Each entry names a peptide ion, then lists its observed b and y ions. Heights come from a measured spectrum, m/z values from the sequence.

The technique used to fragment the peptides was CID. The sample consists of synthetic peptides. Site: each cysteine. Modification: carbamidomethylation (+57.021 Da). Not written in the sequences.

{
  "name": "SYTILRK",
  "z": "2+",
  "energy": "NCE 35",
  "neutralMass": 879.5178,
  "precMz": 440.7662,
  "ions": [[147.113, 3, "y(1)+"], [251.103, 20, "b(2)+"], [303.214, 7, "y(2)+"], [315.719, 29, "y(5)++"], [352.150, 12, "b(3)+"], [367.713, 2, "b(6)++"], [397.250, 12, "y(6)++"], [416.298, 29, "y(3)+"], [465.234, 1, "b(4)+"], [529.382, 30, "y(4)+"], [630.430, 100, "y(5)+"], [734.420, 15, "b(6)+"]]
}

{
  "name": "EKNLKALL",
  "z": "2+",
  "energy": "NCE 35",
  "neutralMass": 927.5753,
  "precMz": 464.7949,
  "ions": [[245.186, 17, "y(2)+"], [399.248, 100, "b(7)++"], [400.274, 33, "y(7)++"], [444.318, 25, "y(4)+"], [557.402, 8, "y(5)+"], [613.367, 17, "b(5)+"], [671.445, 58, "y(6)+"], [684.404, 17, "b(6)+"], [797.488, 17, "b(7)+"]]
}

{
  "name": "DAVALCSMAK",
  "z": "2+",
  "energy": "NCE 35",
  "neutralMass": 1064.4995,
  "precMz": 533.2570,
  "ions": [[187.071, 16, "b(2)+"], [218.150, 3, "y(2)+"], [286.140, 35, "b(3)+"], [349.190, 4, "y(3)+"], [357.177, 23, "b(4)+"], [390.691, 1, "y(7)++"], [436.222, 9, "y(4)+"], [440.225, 38, "y(8)++"], [470.261, 26, "b(5)+"], [475.744, 2, "y(9)++"], [596.253, 39, "y(5)+"], [630.292, 8, "b(6)+"], [709.337, 40, "y(6)+"], [717.324, 5, "b(7)+"], [780.374, 100, "y(7)+"], [848.364, 7, "b(8)+"], [879.443, 13, "y(8)+"], [919.401, 10, "b(9)+"]]
}

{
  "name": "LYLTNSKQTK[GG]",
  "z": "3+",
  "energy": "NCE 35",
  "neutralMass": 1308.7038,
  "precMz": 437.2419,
  "ions": [[261.156, 5, "y(1)+"], [277.155, 27, "b(2)+"], [362.203, 2, "y(2)+"], [390.239, 3, "b(3)+"], [410.732, 7, "b(7)++"], [460.743, 19, "y(7)++"], [474.761, 1, "b(8)++"], [490.262, 2, "y(3)+"], [491.286, 1, "b(4)+"], [517.285, 100, "y(8)++"], [525.285, 2, "b(9)++"], [598.817, 34, "y(9)++"], [705.389, 1, "y(5)+"], [819.432, 2, "y(6)+"], [820.456, 2, "b(7)+"]]
}

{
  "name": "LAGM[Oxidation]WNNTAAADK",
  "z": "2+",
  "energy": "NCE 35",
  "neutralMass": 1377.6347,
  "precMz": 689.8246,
  "ions": [[242.150, 5, "b(3)+"], [262.140, 25, "y(2)+"], [333.177, 34, "y(3)+"], [389.185, 20, "b(4)+"], [404.214, 42, "y(4)+"], [475.251, 25, "y(5)+"], [495.736, 7, "y(9)++"], [569.253, 19, "y(10)++"], [575.265, 16, "b(5)+"], [576.299, 26, "y(6)+"], [597.764, 89, "y(11)++"], [633.283, 35, "y(12)++"], [803.350, 6, "b(7)+"], [804.385, 63, "y(8)+"], [904.398, 5, "b(8)+"], [975.435, 10, "b(9)+"], [990.464, 100, "y(9)+"], [1046.472, 12, "b(10)+"], [1117.510, 12, "b(11)+"], [1137.499, 4, "y(10)+"], [1194.521, 21, "y(11)+"], [1232.536, 14, "b(12)+"], [1265.558, 2, "y(12)+"]]
}

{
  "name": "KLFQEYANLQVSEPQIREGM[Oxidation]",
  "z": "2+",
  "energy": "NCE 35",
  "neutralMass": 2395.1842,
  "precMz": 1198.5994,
  "ions": [[508.218, 6, "y(4)+"], [621.302, 3, "y(5)+"], [646.356, 6, "b(5)+"], [809.419, 6, "b(6)+"], [846.414, 100, "y(7)+"], [880.456, 14, "b(7)+"], [975.456, 20, "y(8)+"], [994.499, 11, "b(8)+"], [1023.044, 11, "b(17)++"], [1062.488, 71, "y(9)+"], [1087.566, 29, "b(18)++"], [1107.583, 31, "b(9)+"], [1116.076, 14, "b(19)++"], [1134.552, 11, "y(19)++"], [1161.557, 34, "y(10)+"], [1235.642, 20, "b(10)+"], [1289.615, 26, "y(11)+"], [1334.710, 40, "b(11)+"], [1402.699, 14, "y(12)+"], [1421.742, 11, "b(12)+"], [1516.742, 23, "y(13)+"], [1550.785, 51, "b(13)+"], [1587.780, 14, "y(14)+"], [1750.843, 14, "y(15)+"], [1888.980, 9, "b(16)+"]]
}

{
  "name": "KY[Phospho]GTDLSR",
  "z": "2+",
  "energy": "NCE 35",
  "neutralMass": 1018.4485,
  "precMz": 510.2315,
  "ions": [[175.119, 11, "y(1)+"], [245.635, 3, "y(4)++"], [262.151, 8, "y(2)+"], [324.669, 2, "y(6)++"], [372.132, 15, "b(2)+"], [375.235, 100, "y(3)+"], [423.176, 3, "b(7)++"], [429.153, 3, "b(3)+"], [446.184, 5, "y(7)++"], [490.262, 10, "y(4)+"], [530.201, 2, "b(4)+"], [591.310, 4, "y(5)+"], [645.228, 79, "b(5)+"], [648.331, 38, "y(6)+"], [758.312, 11, "b(6)+"], [845.344, 8, "b(7)+"], [891.361, 58, "y(7)+"]]
}

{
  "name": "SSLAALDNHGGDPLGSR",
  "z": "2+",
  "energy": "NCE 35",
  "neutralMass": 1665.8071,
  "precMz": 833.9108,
  "ions": [[319.172, 3, "y(3)+"], [359.193, 2, "b(4)+"], [430.230, 3, "b(5)+"], [432.257, 1, "y(4)+"], [505.244, 3, "y(10)++"], [512.246, 4, "b(11)++"], [529.309, 100, "y(5)+"], [543.314, 3, "b(6)+"], [562.758, 3, "y(11)++"], [569.760, 2, "b(12)++"], [618.286, 1, "b(13)++"], [619.300, 7, "y(12)++"], [644.336, 3, "y(6)+"], [654.818, 11, "y(13)++"], [658.341, 4, "b(7)+"], [674.828, 2, "b(14)++"], [690.337, 12, "y(14)++"], [701.358, 8, "y(7)+"], [703.339, 3, "b(15)++"], [746.855, 6, "b(16)++"], [758.379, 24, "y(8)+"], [772.384, 5, "b(8)+"], [790.395, 4, "y(16)++"], [895.438, 26, "y(9)+"], [909.442, 9, "b(9)+"], [966.464, 5, "b(10)+"], [1009.481, 21, "y(10)+"], [1023.485, 3, "b(11)+"], [1124.508, 19, "y(11)+"], [1138.512, 77, "b(12)+"], [1237.592, 7, "y(12)+"], [1308.629, 5, "y(13)+"], [1348.649, 5, "b(14)+"], [1405.671, 2, "b(15)+"]]
}